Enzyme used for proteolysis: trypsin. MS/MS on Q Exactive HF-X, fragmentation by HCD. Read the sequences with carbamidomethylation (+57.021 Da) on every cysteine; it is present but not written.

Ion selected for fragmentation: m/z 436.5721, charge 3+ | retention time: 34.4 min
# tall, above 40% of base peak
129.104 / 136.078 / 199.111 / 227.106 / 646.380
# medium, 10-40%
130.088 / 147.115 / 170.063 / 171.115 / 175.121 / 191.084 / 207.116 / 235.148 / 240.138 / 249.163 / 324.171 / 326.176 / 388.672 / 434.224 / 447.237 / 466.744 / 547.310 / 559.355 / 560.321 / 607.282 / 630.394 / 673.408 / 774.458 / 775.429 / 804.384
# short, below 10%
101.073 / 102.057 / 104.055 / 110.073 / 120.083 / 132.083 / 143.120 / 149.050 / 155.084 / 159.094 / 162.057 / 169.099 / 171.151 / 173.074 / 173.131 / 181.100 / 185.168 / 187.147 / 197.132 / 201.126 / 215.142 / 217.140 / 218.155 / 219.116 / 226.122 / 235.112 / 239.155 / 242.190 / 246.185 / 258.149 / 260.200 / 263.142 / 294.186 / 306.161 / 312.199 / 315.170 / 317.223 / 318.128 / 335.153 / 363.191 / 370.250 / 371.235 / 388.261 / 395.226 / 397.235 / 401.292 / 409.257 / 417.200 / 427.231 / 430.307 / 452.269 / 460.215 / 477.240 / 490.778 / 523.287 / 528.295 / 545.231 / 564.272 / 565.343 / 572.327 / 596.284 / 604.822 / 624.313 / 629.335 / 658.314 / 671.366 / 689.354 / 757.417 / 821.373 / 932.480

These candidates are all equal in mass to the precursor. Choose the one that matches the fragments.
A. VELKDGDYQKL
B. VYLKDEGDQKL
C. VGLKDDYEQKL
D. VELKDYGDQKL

Answer: B (VYLKDEGDQKL). The b and y ion matches total 3 for A, 9 for B, 3 for C and 3 for D.

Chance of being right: 99%
Peak assignments:
mz,ion
260.200,y2
388.261,y3
689.354,y6
804.384,y7
932.480,y8
466.744,y8^2+
523.287,y9^2+
604.822,y10^2+
263.142,b2
242.190,y2-H2O
370.250,y3-H2O
371.235,y3-NH3
235.148,a2
101.073,imm. Q
102.057,imm. E
136.078,imm. Y